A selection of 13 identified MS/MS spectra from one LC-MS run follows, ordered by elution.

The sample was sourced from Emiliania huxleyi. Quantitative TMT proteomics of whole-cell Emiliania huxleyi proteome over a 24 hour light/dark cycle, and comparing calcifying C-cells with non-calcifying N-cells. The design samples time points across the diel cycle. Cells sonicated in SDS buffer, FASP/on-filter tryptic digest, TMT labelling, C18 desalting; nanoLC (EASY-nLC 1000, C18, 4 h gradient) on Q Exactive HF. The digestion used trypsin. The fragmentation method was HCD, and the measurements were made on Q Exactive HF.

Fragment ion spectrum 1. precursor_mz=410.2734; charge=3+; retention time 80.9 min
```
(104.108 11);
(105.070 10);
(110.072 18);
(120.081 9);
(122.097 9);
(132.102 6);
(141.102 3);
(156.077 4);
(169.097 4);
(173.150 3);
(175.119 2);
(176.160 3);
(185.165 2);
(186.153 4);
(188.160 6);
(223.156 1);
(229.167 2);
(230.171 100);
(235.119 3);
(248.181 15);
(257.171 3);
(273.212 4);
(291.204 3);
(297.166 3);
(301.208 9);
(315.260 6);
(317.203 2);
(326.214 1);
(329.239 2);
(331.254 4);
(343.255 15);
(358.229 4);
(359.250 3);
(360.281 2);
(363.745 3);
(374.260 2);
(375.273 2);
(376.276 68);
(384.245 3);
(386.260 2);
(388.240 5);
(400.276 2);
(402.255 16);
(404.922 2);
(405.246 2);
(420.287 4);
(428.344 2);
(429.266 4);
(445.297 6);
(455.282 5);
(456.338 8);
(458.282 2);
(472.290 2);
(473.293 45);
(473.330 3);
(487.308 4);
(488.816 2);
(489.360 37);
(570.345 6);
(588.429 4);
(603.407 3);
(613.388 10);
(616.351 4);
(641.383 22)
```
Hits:
#1 (+229.16)-ATAPAVLK(+229.16) 99%
Precursor error: +2.2 ppm
Bonds covered: 7 of 7
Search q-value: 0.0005
Observed mass: 1227.798 Da
Annotation: {"whole tag": 230.171, "y1": 376.276, "b3": 473.293, "y2": 489.360, "b5": 641.383, "b2": 402.255, "a5": 613.388, "b1": 301.208, "a3": 445.297, "b4": 570.345, "b3-H2O": 455.282, "y3": 588.429, "a1": 273.212, "int AP": 169.097, "int AP-CO": 141.102, "y1-NH3": 359.250, "b2-H2O": 384.245, "a2": 374.260}

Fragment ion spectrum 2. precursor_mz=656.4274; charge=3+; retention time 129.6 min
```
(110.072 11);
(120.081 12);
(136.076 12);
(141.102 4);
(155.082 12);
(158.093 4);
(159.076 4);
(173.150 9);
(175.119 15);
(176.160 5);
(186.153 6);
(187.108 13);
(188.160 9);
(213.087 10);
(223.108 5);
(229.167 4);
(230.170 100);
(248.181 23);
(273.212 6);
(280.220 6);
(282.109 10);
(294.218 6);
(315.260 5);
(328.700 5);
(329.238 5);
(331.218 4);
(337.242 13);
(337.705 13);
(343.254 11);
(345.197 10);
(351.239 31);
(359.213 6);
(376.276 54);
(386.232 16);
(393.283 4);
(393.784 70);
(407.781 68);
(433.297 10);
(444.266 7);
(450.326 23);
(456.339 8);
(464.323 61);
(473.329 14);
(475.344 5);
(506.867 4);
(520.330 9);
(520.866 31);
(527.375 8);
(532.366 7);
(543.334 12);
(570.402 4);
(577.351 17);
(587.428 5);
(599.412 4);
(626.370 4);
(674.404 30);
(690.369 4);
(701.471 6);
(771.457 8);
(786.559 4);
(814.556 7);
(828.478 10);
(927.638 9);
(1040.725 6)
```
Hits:
#1 (+229.16)-K(+229.16)NIILVGPPGSGK(+229.16) 99%
Precursor error: +2.8 ppm
Bonds covered: 12 of 12
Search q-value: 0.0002
Organism: Emiliania huxleyi
Observed mass: 1966.260 Da
Annotation: {"whole tag": 230.170, "b3^2": 407.781, "b4^2": 464.323, "y1": 376.276, "b5^2": 520.866, "b2^2": 351.239, "y5": 674.404, "y4": 577.351, "y6^2": 386.232, "y5^2": 337.705, "int GP": 155.082, "y2": 433.297, "y7": 828.478, "y3": 520.330, "b4": 927.638, "y6": 771.457, "b3": 814.556, "b2": 701.471, "b1^2": 294.218, "b5": 1040.725, "y5-H2O^2": 328.700, "b1": 587.428, "a3": 786.559, "b6^2": 570.402}

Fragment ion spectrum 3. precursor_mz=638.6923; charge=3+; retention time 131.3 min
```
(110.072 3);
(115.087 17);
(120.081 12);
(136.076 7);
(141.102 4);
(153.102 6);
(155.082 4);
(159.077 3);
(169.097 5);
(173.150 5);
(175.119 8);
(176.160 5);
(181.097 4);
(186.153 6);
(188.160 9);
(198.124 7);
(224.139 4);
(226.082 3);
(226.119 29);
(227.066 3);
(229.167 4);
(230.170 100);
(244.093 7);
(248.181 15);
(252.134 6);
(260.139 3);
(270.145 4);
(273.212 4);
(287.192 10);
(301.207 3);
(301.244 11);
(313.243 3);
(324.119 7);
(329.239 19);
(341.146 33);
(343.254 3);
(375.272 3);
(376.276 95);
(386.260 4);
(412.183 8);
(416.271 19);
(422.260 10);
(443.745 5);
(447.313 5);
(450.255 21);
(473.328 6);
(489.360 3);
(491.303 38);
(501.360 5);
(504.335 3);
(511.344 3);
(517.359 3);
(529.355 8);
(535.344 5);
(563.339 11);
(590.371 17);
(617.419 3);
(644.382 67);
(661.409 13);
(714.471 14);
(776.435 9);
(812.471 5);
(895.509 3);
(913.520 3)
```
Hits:
#1 (+229.16)-VSIDPATPQDAVDK(+229.16) 99%
Precursor error: +2.0 ppm
Bonds covered: 11 of 13
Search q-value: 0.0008
Observed mass: 1913.055 Da
Annotation: {"whole tag": 230.170, "y1": 376.276, "b4": 644.382, "y2": 491.303, "int PQD": 341.146, "int PQ": 226.119, "b1": 329.239, "b2": 416.271, "y3": 590.371, "y4": 661.409, "a1": 301.244, "y5": 776.435, "int PQDA": 412.183, "b3": 529.355, "int QD": 244.093, "int PQ-CO": 198.124, "int PAT-H2O": 252.134, "int PA": 169.097, "a3": 501.360, "b6": 812.471, "y6-H2O^2": 443.745, "int PAT": 270.145, "int PA-CO": 141.102, "b7-H2O": 895.509, "b3-H2O": 511.344, "b7": 913.520}

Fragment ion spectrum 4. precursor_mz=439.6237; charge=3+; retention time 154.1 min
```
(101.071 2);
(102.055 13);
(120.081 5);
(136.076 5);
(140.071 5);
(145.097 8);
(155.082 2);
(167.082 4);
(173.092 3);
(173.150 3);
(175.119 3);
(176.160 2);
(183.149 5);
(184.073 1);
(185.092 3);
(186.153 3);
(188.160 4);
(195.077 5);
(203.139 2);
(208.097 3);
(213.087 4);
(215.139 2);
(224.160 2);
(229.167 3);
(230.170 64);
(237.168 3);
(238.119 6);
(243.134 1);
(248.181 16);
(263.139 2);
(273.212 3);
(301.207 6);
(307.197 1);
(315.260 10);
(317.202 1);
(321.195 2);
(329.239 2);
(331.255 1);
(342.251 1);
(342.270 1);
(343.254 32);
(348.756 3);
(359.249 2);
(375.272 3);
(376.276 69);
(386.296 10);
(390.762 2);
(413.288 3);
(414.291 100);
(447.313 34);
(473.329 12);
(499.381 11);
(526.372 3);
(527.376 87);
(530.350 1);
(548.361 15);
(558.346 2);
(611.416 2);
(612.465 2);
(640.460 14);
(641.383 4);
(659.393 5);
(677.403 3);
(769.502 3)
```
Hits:
#1 (+229.16)-LALIETAK(+229.16) 99%
Precursor error: +0.9 ppm
Bonds covered: 7 of 7
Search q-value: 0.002
Organism: Emiliania huxleyi
Observed mass: 1315.849 Da
Annotation: {"b2": 414.291, "b3": 527.376, "y1": 376.276, "whole tag": 230.170, "y2": 447.313, "b1": 343.254, "y3": 548.361, "b4": 640.460, "imm(E)": 102.055, "a3": 499.381, "a2": 386.296, "a1": 315.260, "int TA-CO": 145.097, "y4-H2O": 659.393, "b5": 769.502, "int TA": 173.092, "y4": 677.403, "y1-NH3": 359.249, "a4": 612.465, "int TA-H2O": 155.082, "y2^2": 224.160, "int IE-CO": 215.139, "int IE": 243.134, "y3-H2O": 530.350}

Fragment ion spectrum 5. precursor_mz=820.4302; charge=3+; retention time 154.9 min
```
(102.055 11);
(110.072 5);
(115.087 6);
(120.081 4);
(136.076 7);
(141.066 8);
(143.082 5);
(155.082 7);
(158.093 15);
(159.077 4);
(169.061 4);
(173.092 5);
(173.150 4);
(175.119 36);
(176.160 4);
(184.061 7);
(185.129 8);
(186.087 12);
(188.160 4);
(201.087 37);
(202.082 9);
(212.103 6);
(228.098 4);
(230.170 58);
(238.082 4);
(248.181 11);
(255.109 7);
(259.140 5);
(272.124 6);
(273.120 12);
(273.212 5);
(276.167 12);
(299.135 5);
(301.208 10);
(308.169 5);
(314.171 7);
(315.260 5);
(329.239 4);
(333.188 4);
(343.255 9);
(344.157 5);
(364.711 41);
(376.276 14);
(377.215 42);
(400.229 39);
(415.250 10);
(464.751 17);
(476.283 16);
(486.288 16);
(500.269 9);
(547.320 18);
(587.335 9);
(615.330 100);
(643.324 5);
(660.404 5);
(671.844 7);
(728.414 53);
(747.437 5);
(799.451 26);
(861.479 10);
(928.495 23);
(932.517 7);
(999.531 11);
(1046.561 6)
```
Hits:
#1 (+229.16)-ANAELAEAASNAANANSLAVTTR 99%
Precursor error: +3.0 ppm
Bonds covered: 18 of 22
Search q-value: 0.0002
Organism: Emiliania huxleyi
Observed mass: 2458.269 Da
Annotation: {"b4": 615.330, "whole tag": 230.170, "b5": 728.414, "y3": 377.215, "int AE": 201.087, "y1": 175.119, "b6": 799.451, "b7": 928.495, "y5": 547.320, "y4": 476.283, "b3": 486.288, "y1-NH3": 158.093, "int NA": 186.087, "int ASN": 273.120, "y2": 276.167, "b8": 999.531, "imm(E)": 102.055, "b2": 415.250, "y8": 861.479, "b1": 301.208, "int SN": 202.082, "a4": 587.335, "int AS-H2O": 141.066, "int LA": 185.129, "y9": 932.517, "int ASN-H2O": 255.109, "int AEL": 314.171, "int AEA": 272.124, "int AA-CO": 115.087, "y10": 1046.561, "y2-NH3": 259.140, "a1": 273.212, "int AASN": 344.157, "y7": 747.437, "y13-NH3^2": 643.324, "y6": 660.404, "int AE-CO": 173.092, "int AA": 143.082, "int AS": 159.077}

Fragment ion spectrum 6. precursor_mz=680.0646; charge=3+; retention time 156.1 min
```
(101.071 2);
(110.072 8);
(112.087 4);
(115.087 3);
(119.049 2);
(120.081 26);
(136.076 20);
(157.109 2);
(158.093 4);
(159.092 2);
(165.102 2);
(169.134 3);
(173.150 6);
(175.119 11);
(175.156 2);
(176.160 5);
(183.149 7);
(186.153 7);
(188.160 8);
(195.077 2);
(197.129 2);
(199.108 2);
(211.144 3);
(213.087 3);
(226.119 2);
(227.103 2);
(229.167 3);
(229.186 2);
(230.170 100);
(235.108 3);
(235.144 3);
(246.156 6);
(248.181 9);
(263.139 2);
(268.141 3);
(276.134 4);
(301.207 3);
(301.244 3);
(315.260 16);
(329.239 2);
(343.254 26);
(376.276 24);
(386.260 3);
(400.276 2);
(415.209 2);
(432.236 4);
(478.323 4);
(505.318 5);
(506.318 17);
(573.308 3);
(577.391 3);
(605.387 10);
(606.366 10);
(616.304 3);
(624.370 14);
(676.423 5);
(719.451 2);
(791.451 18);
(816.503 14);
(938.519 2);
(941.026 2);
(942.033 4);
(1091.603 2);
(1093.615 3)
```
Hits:
#1 (+229.16)-LYVADFQRPITEK(+229.16) 99%
Precursor error: +2.7 ppm
Bonds covered: 11 of 12
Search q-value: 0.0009
Observed mass: 2037.172 Da
Annotation: {"whole tag": 230.170, "imm(F)": 120.081, "b1": 343.254, "y1": 376.276, "imm(Y)": 136.076, "b5": 791.451, "b2": 506.318, "a1": 315.260, "y8^2": 624.370, "y5": 816.503, "b3": 605.387, "y3": 606.366, "int PI-CO": 183.149, "y2": 505.318, "b4": 676.423, "a2": 478.323, "imm(R-NH3)": 112.087, "int FQ": 276.134, "int FQR": 432.236, "a3": 577.391, "int YV-CO": 235.144, "int PI": 211.144, "b6": 938.519, "imm(Q)": 101.071, "int YV": 263.139, "y4": 719.451}

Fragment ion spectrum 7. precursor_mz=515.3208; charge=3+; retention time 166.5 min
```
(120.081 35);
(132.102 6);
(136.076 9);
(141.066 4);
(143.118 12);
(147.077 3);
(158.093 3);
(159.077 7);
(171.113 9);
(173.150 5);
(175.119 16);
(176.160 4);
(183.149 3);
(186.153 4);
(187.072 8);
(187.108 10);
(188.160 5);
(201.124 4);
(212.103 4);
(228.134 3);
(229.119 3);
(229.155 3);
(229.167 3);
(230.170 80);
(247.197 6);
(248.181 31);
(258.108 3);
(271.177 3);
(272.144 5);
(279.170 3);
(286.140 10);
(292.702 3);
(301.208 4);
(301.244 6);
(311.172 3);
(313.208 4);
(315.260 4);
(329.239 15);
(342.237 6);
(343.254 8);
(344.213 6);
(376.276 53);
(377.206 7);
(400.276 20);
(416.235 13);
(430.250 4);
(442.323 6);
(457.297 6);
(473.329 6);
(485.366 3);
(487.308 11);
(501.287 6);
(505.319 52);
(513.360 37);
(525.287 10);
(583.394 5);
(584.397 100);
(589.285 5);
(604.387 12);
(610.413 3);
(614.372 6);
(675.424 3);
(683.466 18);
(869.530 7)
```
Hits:
#1 (+229.16)-VALAVADAVEK(+229.16) 99%
Precursor error: +1.2 ppm
Bonds covered: 9 of 10
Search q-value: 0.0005
Observed mass: 1542.941 Da
Annotation: {"b4": 584.397, "whole tag": 230.170, "y1": 376.276, "y2": 505.319, "b3": 513.360, "b2": 400.276, "b5": 683.466, "b1": 329.239, "y3": 604.387, "int AV-CO": 143.118, "y2-H2O": 487.308, "int VAD": 286.140, "int AV": 171.113, "int AD": 187.072, "int AD-CO": 159.077, "b7": 869.530, "a1": 301.244, "int VE-CO": 201.124, "a3": 485.366, "y4": 675.424, "int VE": 229.119, "int ADA": 258.108}

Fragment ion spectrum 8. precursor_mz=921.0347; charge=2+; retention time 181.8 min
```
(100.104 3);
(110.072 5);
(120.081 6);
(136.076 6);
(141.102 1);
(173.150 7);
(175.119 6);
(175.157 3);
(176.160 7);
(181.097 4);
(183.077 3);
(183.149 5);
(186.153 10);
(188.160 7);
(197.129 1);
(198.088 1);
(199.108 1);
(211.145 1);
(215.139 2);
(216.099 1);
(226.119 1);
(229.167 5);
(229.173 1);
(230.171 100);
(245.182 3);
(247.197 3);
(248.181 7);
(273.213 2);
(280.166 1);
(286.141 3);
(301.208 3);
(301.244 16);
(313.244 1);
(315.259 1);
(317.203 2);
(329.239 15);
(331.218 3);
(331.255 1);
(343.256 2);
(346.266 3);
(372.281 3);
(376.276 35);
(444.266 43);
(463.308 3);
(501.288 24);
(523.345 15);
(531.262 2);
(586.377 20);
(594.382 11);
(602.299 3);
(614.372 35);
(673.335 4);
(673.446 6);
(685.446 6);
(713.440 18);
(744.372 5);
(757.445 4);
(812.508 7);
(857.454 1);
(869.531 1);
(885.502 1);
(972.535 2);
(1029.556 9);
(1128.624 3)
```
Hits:
#1 (+229.16)-VDGLVVGSQYAFK(+229.16) 99%
Precursor error: +2.6 ppm
Bonds covered: 12 of 12
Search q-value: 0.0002
Observed mass: 1840.055 Da
Annotation: {"whole tag": 230.171, "b2": 444.266, "y1": 376.276, "b4": 614.372, "b3": 501.288, "a4": 586.377, "b5": 713.440, "a1": 301.244, "b1": 329.239, "y2": 523.345, "y3": 594.382, "y7": 1029.556, "b6": 812.508, "imm(Y)": 136.076, "a5": 685.446, "imm(F)": 120.081, "y4": 757.445, "int DGL": 286.141, "y8": 1128.624, "y6": 972.535, "int SQ": 216.099, "b7": 869.531, "int SQ-H2O": 198.088, "y5": 885.502}

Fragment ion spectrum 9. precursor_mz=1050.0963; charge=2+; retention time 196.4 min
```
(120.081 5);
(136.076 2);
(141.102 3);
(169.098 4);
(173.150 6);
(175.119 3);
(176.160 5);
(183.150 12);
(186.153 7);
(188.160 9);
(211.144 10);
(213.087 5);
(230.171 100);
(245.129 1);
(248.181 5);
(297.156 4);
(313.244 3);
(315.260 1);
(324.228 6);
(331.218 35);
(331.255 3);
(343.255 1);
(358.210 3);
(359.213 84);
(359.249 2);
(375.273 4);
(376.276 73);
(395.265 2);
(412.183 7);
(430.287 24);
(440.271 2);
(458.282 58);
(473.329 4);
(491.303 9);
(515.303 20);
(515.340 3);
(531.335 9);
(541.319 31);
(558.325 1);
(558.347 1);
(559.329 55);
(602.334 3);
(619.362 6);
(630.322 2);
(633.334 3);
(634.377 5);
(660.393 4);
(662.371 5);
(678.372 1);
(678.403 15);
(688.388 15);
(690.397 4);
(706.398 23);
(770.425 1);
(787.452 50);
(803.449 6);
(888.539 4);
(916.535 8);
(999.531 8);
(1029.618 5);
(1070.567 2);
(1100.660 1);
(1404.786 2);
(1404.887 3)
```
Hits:
#1 (+229.16)-EVTFPILAPDPAQDK(+229.16) 99%
Precursor error: +3.1 ppm
Bonds covered: 13 of 14
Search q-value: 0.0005
Organism: Emiliania huxleyi
Observed mass: 2098.178 Da
Annotation: {"whole tag": 230.171, "b1": 359.213, "y1": 376.276, "b2": 458.282, "b3": 559.329, "y5": 787.452, "a1": 331.218, "b3-H2O": 541.319, "a2": 430.287, "b4": 706.398, "b4-H2O": 688.388, "a4": 678.403, "int PI-CO": 183.150, "int PI": 211.144, "y2": 491.303, "a3": 531.335, "b6": 916.535, "y7": 999.531, "int DPAQ": 412.183, "y3": 619.362, "int PIL": 324.228, "b5": 803.449, "b7": 1029.618, "int PD": 213.087, "imm(F)": 120.081, "int PAQ": 297.156, "y4": 690.397, "a6": 888.539, "int AP": 169.098, "int FPI": 358.210, "int AP-CO": 141.102, "y3-NH3": 602.334, "int PILA": 395.265, "y1-NH3": 359.249, "b2-H2O": 440.271, "y8": 1070.567, "int FP": 245.129, "y5-NH3": 770.425, "b8": 1100.660}

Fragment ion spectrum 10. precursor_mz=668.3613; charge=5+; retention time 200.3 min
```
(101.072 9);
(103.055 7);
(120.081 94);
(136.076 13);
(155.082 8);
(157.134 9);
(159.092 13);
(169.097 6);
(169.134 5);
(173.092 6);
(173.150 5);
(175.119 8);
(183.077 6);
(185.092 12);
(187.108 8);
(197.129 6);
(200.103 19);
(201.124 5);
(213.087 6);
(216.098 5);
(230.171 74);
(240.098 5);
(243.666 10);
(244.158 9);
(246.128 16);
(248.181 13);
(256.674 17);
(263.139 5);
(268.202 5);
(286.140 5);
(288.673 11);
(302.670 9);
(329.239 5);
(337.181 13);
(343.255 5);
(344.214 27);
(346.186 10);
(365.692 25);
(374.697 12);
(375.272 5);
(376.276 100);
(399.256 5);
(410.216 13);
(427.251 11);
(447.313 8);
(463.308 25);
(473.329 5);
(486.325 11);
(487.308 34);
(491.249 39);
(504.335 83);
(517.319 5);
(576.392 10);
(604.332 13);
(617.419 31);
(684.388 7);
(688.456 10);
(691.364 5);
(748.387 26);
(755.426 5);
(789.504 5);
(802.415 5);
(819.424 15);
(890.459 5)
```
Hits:
#1 (+229.16)-NM(+15.99)ISGAAQADVALLM(+15.99)VPADGNFTTAIQK(+229.16) 90%
Precursor error: +7.1 ppm
Bonds covered: 12 of 27
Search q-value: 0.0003
Observed mass: 3336.770 Da
Annotation: {"y1": 376.276, "imm(F)": 120.081, "y2": 504.335, "whole tag": 230.171, "b2": 491.249, "y2-NH3": 487.308, "y3": 617.419, "b1": 344.214, "b5": 748.387, "int AQ": 200.103, "b6": 819.424, "b3": 604.332, "y2-H2O": 486.325, "b2-CH4SO": 427.251, "y4": 688.456, "imm(Q)": 101.072, "y2-NH3^2": 244.158, "int TA-H2O": 155.082, "b5-CH4SO": 684.388, "int TA": 173.092, "int VP": 197.129, "int PA": 169.097, "int SGA": 216.098, "int VP-CO": 169.134, "b4": 691.364, "b6-CH4SO": 755.426, "b7": 890.459, "int ADV": 286.140, "y5": 789.504, "int IS": 201.124}

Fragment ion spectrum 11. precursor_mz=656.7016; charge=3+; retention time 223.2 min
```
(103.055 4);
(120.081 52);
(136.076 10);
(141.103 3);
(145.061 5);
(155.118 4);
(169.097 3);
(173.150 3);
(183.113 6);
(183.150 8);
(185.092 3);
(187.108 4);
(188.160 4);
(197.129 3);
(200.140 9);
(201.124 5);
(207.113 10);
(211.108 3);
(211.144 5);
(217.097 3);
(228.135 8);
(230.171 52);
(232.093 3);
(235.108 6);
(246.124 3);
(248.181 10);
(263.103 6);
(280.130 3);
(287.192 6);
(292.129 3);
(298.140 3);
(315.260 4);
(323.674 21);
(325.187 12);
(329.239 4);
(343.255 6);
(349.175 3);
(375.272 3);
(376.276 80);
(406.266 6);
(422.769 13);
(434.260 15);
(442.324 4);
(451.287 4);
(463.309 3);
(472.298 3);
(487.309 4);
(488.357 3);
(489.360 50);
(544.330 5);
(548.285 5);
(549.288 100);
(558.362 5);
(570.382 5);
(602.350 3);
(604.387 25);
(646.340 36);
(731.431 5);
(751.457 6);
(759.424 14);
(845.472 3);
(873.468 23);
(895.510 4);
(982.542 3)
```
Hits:
#1 (+229.16)-GFDPLNLSGSFDIK(+229.16) 99%
Precursor error: +3.0 ppm
Bonds covered: 12 of 13
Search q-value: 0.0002
Observed mass: 1967.083 Da
Annotation: {"b3": 549.288, "y1": 376.276, "imm(F)": 120.081, "whole tag": 230.171, "y2": 489.360, "b4": 646.340, "y3": 604.387, "b6": 873.468, "b2": 434.260, "b5": 759.424, "int PLN": 325.187, "int SF-CO": 207.113, "int LN-CO": 200.140, "int LN": 228.135, "int PL-CO": 183.150, "int LS-H2O": 183.113, "int SF": 235.108, "a2": 406.266, "y4": 751.457, "b1": 287.192, "int FD": 263.103, "int LS": 201.124, "a5": 731.431, "int SG": 145.061, "int PL": 211.144, "y6": 895.510, "a6": 845.472, "int GSF": 292.129, "int SGS": 232.093, "int SF-H2O": 217.097, "y7": 982.542}

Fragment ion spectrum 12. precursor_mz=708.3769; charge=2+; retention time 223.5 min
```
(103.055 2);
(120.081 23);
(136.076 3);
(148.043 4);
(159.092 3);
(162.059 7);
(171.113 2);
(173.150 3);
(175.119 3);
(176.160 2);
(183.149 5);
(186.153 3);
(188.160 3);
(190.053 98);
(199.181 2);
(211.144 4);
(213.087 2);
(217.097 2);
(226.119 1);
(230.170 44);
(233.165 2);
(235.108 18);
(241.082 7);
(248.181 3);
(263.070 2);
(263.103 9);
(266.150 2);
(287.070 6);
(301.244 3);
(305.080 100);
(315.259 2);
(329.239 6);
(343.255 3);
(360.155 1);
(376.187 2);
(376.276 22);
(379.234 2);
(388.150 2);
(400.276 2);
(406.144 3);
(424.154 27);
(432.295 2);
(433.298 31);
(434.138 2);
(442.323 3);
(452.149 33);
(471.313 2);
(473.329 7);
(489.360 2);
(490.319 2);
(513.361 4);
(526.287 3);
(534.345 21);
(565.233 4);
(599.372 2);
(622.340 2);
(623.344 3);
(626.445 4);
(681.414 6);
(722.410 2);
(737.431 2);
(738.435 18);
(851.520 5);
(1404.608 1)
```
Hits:
#1 (+42.01)-M(+15.99)DFLIGFTGK(+229.16) 99%
Precursor error: +1.6 ppm
Bonds covered: 9 of 9
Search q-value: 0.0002
Organism: Emiliania huxleyi
Observed mass: 1414.739 Da
Annotation: {"b2": 305.080, "b1": 190.053, "whole tag": 230.170, "b3": 452.149, "y2": 433.298, "a3": 424.154, "imm(F)": 120.081, "y1": 376.276, "y3": 534.345, "int DF-CO": 235.108, "y5": 738.435, "int DF": 263.103, "b2-CH4SO": 241.082, "a1": 162.059, "b2-H2O": 287.070, "y4": 681.414, "y6": 851.520, "b4": 565.233, "int DFL": 376.187, "b3-H2O": 434.138, "b3-CH4SO": 388.150, "int IG": 171.113}

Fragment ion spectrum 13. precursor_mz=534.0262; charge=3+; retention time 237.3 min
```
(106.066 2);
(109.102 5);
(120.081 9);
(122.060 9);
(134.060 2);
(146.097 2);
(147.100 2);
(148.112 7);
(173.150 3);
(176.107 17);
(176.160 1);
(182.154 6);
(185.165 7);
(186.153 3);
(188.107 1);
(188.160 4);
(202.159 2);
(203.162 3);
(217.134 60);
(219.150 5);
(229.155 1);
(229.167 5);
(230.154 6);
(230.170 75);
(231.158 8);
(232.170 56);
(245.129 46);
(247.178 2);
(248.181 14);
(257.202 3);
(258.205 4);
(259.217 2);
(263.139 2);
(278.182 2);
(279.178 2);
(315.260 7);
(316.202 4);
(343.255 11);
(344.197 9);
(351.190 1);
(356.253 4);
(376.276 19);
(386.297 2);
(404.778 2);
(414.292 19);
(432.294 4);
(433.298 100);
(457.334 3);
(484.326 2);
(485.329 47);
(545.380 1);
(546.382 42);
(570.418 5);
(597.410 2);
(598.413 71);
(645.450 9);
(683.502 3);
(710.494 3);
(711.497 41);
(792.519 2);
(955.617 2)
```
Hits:
#1 (+229.16)-IAALLPFVIGK(+229.16) 99%
Precursor error: +2.4 ppm
Bonds covered: 10 of 10
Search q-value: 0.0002
Organism: Emiliania huxleyi
Observed mass: 1599.057 Da
Annotation: {"y2": 433.298, "whole tag": 230.170, "b4": 598.413, "int PF-CO": 217.134, "b3": 485.329, "int PF": 245.129, "y3": 546.382, "b5": 711.497, "y1": 376.276, "b2": 414.292, "b1": 343.255, "y4": 645.450, "int PFV": 344.197, "imm(F)": 120.081, "a1": 315.260, "a4": 570.418, "a5": 683.502, "a3": 457.334, "y5": 792.519, "a2": 386.297, "b7": 955.617}